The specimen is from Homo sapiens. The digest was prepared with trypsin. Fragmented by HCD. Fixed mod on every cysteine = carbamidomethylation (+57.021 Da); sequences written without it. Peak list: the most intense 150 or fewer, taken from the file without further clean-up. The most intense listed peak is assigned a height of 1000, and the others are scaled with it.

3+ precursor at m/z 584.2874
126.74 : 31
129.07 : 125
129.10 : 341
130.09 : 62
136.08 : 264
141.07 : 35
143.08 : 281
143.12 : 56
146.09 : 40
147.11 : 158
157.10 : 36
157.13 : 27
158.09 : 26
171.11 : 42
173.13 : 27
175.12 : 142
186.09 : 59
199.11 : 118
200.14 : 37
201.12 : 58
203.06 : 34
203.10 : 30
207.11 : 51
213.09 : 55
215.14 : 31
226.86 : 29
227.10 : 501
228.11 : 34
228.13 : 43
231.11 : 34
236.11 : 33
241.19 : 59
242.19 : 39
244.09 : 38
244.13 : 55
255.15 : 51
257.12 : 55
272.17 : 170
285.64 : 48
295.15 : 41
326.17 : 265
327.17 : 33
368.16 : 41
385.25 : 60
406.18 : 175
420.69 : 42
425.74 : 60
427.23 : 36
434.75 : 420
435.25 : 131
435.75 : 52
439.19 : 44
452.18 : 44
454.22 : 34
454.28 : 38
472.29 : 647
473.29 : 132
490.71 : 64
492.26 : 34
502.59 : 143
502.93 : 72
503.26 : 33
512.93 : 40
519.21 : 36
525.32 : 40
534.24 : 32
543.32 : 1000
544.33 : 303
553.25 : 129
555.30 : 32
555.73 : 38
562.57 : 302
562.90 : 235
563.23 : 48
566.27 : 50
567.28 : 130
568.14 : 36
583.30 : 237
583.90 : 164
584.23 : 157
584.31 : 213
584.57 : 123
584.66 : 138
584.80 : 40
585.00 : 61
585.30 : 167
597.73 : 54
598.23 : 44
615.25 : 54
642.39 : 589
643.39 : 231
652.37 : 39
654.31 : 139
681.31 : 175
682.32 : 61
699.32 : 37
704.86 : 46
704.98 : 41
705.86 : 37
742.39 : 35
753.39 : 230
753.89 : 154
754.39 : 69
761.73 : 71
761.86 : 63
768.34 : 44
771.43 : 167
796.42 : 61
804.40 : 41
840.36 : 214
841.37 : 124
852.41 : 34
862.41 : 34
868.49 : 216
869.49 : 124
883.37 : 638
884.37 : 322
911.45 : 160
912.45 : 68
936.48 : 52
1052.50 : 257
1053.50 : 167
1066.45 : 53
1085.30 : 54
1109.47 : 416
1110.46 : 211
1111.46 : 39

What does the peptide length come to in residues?
The peptide is 15 residues long.

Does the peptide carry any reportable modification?
Affirmative: carbamylation on the N-terminus.

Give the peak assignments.
175.12	y1
272.17	y2
385.25	y3
472.29	y4
543.32	y5
642.39	y6
771.43	y7
868.49	y8
434.75	y8++
492.26	y9++
141.07	b1
406.18	b3
553.25	b4
681.31	b5
768.34	b6
883.37	b7
490.71	b8++
1109.47	b9
158.09	y1-NH3
255.15	y2-NH3
454.28	y4-H2O
228.13	y4-NH3++
425.74	y8-H2O++
143.12	internal VA-CO
171.11	internal VA
173.13	internal SL-CO
199.11	internal PE-CO
201.12	internal SL
203.06	internal SD
213.09	internal DP
227.10	internal PE
326.17	internal PEV
228.11	internal PE isotope
327.17	internal PEV isotope
435.25	y8++ isotope
435.75	y8++ 2nd isotope
473.29	y4 isotope
544.33	y5 isotope
869.49	y8 isotope
884.37	b7 isotope
1110.46	b9 isotope

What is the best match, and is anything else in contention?
#1 (carb)-PQHFQSDPEVASLPR	confident, 99%

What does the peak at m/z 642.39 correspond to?
Peak m/z 642.39 -> y6: the last 6 residues (VASLPR), charge 1+.

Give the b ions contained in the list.
b1, b3, b4, b5, b6, b7, b8 and b9.